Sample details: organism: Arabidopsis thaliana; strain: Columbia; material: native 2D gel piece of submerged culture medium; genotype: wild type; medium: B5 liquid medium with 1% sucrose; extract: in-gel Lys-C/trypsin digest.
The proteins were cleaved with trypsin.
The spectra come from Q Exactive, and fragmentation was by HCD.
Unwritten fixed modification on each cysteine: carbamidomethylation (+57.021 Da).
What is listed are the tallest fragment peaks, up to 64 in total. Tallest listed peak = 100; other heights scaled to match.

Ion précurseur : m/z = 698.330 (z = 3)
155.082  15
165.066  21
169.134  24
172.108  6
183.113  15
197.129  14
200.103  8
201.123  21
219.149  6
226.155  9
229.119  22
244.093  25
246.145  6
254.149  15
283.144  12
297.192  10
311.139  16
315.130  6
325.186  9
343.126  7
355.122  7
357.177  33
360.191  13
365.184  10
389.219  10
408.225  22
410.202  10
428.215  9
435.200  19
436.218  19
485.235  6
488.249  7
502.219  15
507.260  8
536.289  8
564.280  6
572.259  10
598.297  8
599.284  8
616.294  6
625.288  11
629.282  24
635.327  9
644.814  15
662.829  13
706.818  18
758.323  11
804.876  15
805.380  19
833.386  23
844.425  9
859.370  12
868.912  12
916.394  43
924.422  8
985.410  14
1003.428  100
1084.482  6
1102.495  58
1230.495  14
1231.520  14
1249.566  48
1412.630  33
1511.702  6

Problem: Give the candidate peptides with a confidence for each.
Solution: LDQAGPVYFVSGTEGHCQK (99%)

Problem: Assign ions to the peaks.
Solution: y9 at 1003.428 | y10 at 1102.495 | y11 at 1249.566 | y8 at 916.394 | y12 at 1412.630 | b3 at 357.177 | internal DQ at 244.093 | internal PV-CO at 169.134 | y5 at 629.282 | y15++ at 833.386 | b2 at 229.119 | a2 at 201.123 | y14++ isotope at 805.380 | y3 at 435.200 | y12++ at 706.818 | internal YF at 311.139 | internal GPV at 254.149 | internal GP at 155.082 | y9++ at 502.219 | y14++ at 804.876 | internal PV at 197.129 | y9-H2O at 985.410 | internal PVY at 360.191 | y7 at 859.370 | y16++ at 868.912 | internal YF-CO at 283.144 | y6 at 758.323 | y11++ at 625.288 | y4 at 572.259 | b4-H2O at 410.202 | b8 at 844.425 | b4 at 428.215 | internal AGPV at 325.186 | internal QA at 200.103 | internal PVYF at 507.260 | y17-NH3++ at 924.422 | internal GHC at 355.122 | internal DQA at 315.130 | internal QA-CO at 172.108 | b6-H2O at 564.280 | y10-H2O at 1084.482 | b5 at 485.235 | y13 at 1511.702

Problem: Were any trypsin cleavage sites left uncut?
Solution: Count: 0.

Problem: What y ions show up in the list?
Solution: y3, y4, y5, y6, y7, y8, y9, y10, y11, y12, y13, y14, y15 and y16.